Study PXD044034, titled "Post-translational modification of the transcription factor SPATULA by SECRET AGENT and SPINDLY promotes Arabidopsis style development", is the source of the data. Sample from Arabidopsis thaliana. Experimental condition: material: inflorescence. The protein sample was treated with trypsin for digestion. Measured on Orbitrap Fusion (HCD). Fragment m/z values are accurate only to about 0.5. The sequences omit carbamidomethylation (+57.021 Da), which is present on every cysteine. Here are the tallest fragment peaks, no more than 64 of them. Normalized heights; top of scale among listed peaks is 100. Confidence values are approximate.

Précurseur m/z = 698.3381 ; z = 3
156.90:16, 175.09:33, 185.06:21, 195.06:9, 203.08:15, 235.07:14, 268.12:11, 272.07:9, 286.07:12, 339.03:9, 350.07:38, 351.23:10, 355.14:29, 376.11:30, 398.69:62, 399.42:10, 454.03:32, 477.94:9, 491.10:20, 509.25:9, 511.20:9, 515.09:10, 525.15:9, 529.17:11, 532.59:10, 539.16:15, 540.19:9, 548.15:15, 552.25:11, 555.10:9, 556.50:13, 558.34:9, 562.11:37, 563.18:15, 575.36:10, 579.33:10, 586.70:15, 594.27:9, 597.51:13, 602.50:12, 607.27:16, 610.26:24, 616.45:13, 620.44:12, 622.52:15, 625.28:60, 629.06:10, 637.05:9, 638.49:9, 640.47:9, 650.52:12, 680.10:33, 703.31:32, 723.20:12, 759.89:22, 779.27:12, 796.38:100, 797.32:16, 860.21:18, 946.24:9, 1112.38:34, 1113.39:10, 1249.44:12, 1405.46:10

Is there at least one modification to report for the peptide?
The answer is no.

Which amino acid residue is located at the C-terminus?
R, arginine.

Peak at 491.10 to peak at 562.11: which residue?
The match is alanine (A): gap 71.01, residue mass 71.04.

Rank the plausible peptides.
TTTASLIGVHGSGDPHADNSR
Probability: 99%
Competing matches: none close

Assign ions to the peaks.
175.09 y1 | 376.11 y3 | 491.10 y4 | 562.11 y5 | 350.07 y6++ | 796.38 y7 | 398.69 y7++ | 1112.38 y11 | 1249.44 y12 | 625.28 y12++ | 1405.46 y14 | 703.31 y14++ | 759.89 y15++ | 860.21 y17++ | 597.51 y18+++ | 946.24 y19++ | 203.08 b2 | 575.36 b6 | 779.27 y7-NH3 | 185.06 b2-H2O | 286.07 b3-H2O | 640.47 b14-H2O++ or b20+++ | 797.32 y7 M+1 | 1113.39 y11 M+1

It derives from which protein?
Transcription factor SPATULA (SPT, Q9FUA4), residues 73 to 93; number of other genes with the same peptide: 2.

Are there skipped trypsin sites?
No site was missed.

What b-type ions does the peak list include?
b2 and b6.